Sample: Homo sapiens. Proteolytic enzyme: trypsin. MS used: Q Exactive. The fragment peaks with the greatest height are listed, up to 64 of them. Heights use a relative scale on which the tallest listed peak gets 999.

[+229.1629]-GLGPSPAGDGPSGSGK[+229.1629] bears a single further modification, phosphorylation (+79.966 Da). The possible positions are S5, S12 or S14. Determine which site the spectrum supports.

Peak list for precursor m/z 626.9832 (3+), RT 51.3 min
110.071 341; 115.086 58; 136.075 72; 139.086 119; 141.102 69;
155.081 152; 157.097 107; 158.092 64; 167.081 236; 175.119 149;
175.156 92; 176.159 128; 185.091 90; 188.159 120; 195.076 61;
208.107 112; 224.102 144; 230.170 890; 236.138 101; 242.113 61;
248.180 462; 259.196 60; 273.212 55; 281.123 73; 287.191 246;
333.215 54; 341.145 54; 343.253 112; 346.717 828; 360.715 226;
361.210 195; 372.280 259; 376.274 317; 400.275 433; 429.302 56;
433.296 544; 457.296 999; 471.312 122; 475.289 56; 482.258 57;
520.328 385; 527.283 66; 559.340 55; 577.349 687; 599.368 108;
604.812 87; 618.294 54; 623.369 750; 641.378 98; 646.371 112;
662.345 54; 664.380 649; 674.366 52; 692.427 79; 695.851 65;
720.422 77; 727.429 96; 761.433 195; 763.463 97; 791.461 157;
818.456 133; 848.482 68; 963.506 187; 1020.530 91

Site: S5. Peptide: [+229.1629]-GLGPS[+79.9663]PAGDGPSGSGK[+229.1629]. The observation of y5 at 664.380, y6 at 761.433 and y7 at 818.456 is consistent with S5 and inconsistent with S12. Take y3 at 520.328, y4 at 577.349 and y5 at 664.380: this evidence fits S5 and not S14.

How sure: 99%
Fragment matches: b3 457.30; cleaved tag 230.17; b5-H3PO4 623.37; y4 577.35; y5 664.38; y2 433.30; b2 400.28; y3 520.33; y1 376.27; a2 372.28; b1 287.19; internal-PS-H2O 167.08; y6 761.43; b9-H3PO4 963.51; b7-H3PO4 791.46; internal-GP 155.08; internal-GPS-H2O 224.10; y7 818.46; y5-H2O 646.37; internal-PS-CO 157.10; b10-H3PO4 1020.53; internal-PS 185.09; b6-H3PO4 720.42; b8-H3PO4 848.48; internal-GPS 242.11; a1 259.20; a3 429.30; y4-H2O 559.34; internal-PAGD 341.15